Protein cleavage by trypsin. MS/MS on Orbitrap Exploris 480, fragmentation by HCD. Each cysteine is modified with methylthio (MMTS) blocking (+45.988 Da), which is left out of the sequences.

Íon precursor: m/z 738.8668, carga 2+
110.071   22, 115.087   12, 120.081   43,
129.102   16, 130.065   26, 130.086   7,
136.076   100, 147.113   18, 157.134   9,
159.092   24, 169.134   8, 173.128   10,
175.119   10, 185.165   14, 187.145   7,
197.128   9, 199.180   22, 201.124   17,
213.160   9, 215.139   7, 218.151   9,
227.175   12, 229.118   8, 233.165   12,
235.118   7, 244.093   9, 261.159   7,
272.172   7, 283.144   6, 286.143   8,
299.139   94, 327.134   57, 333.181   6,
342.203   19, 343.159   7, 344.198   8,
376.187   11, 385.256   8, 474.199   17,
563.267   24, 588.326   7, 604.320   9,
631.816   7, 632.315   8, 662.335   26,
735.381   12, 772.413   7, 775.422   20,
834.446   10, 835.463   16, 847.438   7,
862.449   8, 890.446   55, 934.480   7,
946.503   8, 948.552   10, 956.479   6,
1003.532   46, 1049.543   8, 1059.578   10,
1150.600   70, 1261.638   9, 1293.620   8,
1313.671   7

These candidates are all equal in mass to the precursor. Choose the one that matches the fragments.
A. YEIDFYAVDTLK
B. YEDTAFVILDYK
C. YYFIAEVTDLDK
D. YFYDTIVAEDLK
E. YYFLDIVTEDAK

Selected: E, YYFLDIVTEDAK. Matched b and y ions by option: 2 for A, 2 for B, 7 for C, 4 for D and 12 for E.

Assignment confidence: high
Marked peaks:
- Imm-F, 120.081
- y1-H2O, 129.102
- y1-NH3, 130.086
- Imm-Y, 136.076
- y1, 147.113
- internal-IV-CO, 185.165
- y2-NH3, 201.124
- internal-IV, 213.160
- y2, 218.151
- internal-LD, 229.118
- internal-FL-CO, 233.165
- internal-FL, 261.159
- a2, 299.139
- b2, 327.134
- y3, 333.181
- internal-LDI, 342.203
- internal-FLD, 376.187
- b3, 474.199
- y5, 563.267
- y6, 662.335
- y7, 775.422
- y8, 890.446
- y9, 1003.532
- y10, 1150.600
- y11, 1313.671